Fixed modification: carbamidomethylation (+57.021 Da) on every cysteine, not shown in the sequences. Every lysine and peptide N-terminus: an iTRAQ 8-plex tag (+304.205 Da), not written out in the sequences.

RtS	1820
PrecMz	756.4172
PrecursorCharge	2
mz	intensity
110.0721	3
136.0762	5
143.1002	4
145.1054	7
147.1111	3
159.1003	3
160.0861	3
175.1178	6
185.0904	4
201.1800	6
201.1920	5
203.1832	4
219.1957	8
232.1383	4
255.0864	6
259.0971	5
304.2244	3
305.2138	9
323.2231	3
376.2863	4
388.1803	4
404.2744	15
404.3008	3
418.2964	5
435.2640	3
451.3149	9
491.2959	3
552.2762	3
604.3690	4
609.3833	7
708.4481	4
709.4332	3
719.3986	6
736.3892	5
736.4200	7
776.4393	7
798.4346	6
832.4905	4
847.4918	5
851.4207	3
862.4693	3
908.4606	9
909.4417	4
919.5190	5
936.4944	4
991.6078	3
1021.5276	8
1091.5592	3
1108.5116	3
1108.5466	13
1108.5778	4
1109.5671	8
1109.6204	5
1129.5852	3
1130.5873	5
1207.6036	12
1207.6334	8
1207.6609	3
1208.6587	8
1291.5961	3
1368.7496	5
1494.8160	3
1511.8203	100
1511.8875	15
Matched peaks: 175.1178 [y1], 552.2762 [y4], 736.3892 [y6], 851.4207 [y7], 908.4606 [y8], 1021.5276 [y9], 1108.5778 [y10], 404.2744 [b1], 776.4393 [b5], 847.4918 [b6], 1208.6587 [b9], 388.1803 [y3-NH3], 376.2863 [a1], 1511.8203 [precursor]
Shortlist:
1. VSIGDAIFTER (99%)
Modified residues: only the fixed ones | Calculated monoisotopic mass: 1510.8298 Da | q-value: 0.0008 | Measured neutral mass: 1510.820 Da | Stretches of unproven order: F8-T9

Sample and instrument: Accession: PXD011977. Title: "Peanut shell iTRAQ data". organism=Arachis hypogaea. Recorded for this sample: run type: fraction series; material: shell; extract: high-pH reversed-phase peptide fraction; itraq channels: mixed treatment conditions. Digestion protease: trypsin. Instrument for these spectra: TripleTOF 5600.